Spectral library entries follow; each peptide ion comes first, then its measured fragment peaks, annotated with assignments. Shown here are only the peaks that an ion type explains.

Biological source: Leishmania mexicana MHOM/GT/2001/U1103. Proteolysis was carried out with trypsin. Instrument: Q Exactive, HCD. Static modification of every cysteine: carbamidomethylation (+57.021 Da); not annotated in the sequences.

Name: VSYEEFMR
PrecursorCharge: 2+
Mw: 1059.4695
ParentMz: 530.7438
mzs: [187.108, 231.096, 241.082, 249.123, 251.122, 259.092, 265.118, 277.118, 279.116, 289.133, 293.112, 306.159, 332.161, 380.147, 388.150, 406.161, 422.154, 436.201, 453.227, 509.186, 564.261, 565.249, 582.269, 693.300, 711.312, 874.376, 943.397, 961.407]
intensities: [15, 2, 2, 2, 5, 12, 22, 7, 5, 24, 22, 12, 2, 10, 7, 6, 13, 18, 40, 7, 10, 2, 62, 14, 76, 80, 12, 100]
annotation: ["b2", "internal EE-CO", "internal EE-H2O", "internal EF-CO", "internal FM-CO", "internal EE", "internal YE-CO", "internal EF", "internal FM", "y2-NH3", "internal YE", "y2", "b3-H2O", "internal SYE", "internal EEF-H2O", "internal EEF", "internal YEE", "y3-NH3", "y3", "internal SYEE", "y4-H2O", "y4-NH3", "y4", "y5-H2O", "y5", "y6", "y7-H2O", "y7"]
Confidence: 99%

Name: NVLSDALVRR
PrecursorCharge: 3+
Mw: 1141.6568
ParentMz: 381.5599
mzs: [183.113, 185.129, 186.124, 187.072, 201.123, 203.066, 214.118, 272.190, 274.103, 298.141, 300.155, 307.708, 314.193, 316.150, 331.221, 365.222, 387.188, 399.734, 408.738, 413.261, 430.286, 440.298, 456.275, 465.279, 526.346, 543.373, 597.382, 614.413, 712.409, 729.434, 799.442, 816.470]
intensities: [4, 6, 100, 3, 7, 13, 12, 4, 18, 7, 4, 95, 13, 8, 5, 20, 9, 4, 62, 39, 11, 8, 6, 47, 26, 8, 29, 8, 20, 5, 29, 11]
annotation: ["internal LS-H2O", "internal AL", "a2", "internal DA", "internal LS", "internal SD", "b2", "y4^2+", "internal SDA", "internal LSD-H2O", "internal DAL", "y5^2+", "y2-NH3", "internal LSD", "y2", "y6^2+", "internal LSDA", "y7-H2O^2+", "y7^2+", "y3-NH3", "y3", "internal ALVR", "y8-H2O^2+", "y8^2+", "y4-NH3", "y4", "y5-NH3", "y5", "y6-NH3", "y6", "y7-NH3", "y7"]
Confidence: 99%